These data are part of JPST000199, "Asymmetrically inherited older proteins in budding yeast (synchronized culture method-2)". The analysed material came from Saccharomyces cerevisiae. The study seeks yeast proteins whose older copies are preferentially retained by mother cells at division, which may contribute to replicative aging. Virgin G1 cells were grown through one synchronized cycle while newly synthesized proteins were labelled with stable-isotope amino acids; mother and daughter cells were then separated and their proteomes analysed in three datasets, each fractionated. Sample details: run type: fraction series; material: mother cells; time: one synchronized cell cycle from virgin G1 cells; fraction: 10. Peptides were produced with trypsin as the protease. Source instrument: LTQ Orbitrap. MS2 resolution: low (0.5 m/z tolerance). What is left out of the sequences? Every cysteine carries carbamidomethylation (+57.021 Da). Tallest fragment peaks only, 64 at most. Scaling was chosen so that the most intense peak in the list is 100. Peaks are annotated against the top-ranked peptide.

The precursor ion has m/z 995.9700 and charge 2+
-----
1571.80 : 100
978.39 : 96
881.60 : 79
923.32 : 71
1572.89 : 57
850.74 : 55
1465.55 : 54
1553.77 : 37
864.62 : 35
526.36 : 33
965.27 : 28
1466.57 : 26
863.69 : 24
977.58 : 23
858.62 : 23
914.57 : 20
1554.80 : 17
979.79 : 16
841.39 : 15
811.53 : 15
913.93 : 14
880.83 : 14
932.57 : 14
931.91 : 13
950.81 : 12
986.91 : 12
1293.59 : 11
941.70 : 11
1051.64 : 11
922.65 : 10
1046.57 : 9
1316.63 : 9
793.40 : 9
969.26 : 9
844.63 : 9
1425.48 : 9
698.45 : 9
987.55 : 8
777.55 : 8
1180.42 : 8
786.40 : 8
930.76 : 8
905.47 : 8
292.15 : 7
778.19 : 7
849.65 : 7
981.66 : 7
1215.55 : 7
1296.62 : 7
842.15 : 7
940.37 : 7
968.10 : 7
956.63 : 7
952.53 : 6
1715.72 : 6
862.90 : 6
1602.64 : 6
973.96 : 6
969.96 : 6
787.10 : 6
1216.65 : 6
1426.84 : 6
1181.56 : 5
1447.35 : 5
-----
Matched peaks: y4 = 526.36, y6 +GD = 698.45, y7 +L = 811.53, y8 +E = 940.37, y10 +FQ = 1215.55, y11 +T = 1316.63, y14 +PGT = 1571.80, y14++ = 786.40, y15++ +K = 850.74, y16++ +C = 930.76, b2 +MC = 292.15, b8 = 923.32, b9 +Q = 1051.64, b10 +E = 1180.42, b11 +L = 1293.59, b13 +GD = 1465.55, b14 +H = 1602.64, b15 +I = 1715.72, b15++ = 858.62, y14-H2O++ = 777.55, b8-H2O = 905.47, parent-H2O++ = 986.91, b10 isotope = 1181.56, y10 isotope = 1216.65, b13 isotope = 1466.57, y14 isotope = 1572.89
Hits:
1. MCKPGTTFQELGDHIEK 0.99
PTMs: only the fixed ones
Formula: C85H135N23O28S2
Share of listed intensity explained: 48%
Cleavages seen: 12 of 16
Species: Saccharomyces cerevisiae
Precursor neutral mass: 1989.925 Da
Order taken from the database: P4-T6, G12-D13, E16-K17